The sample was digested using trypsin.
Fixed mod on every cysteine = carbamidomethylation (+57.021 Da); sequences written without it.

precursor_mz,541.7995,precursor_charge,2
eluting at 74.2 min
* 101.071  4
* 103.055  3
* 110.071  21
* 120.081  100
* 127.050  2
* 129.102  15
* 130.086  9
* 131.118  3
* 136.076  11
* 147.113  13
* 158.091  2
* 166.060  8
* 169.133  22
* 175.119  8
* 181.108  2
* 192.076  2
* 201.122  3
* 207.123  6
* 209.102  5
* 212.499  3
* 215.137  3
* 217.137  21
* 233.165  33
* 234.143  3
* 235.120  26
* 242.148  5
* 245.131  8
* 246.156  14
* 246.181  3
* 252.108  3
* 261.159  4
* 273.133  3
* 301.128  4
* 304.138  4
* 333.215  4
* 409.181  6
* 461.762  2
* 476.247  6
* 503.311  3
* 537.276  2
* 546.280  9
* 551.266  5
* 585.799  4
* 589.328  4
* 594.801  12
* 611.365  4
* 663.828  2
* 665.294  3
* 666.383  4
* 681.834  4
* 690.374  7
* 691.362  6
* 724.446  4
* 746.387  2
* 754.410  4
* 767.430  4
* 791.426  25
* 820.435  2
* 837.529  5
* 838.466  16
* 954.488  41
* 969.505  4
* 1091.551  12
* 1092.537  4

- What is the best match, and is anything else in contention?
  IMATYGLVSK
Conf.: 0.99

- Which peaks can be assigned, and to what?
  129.102  y1-H2O
130.086  y1-NH3
136.076  imm. Y
147.113  y1
217.137  a2
234.143  y2
245.131  b2
333.215  y3
476.247  y9-H2O++
503.311  y5
666.383  y6
767.430  y7
838.466  y8
969.505  y9
Apparently also in the isolation window: FLSSPHYTTLTEAR [z=3] - y1 175.119, y2 246.156, b2 261.159, y5 589.328, y6 690.374, y7 791.426, y8 954.488, y9 1091.551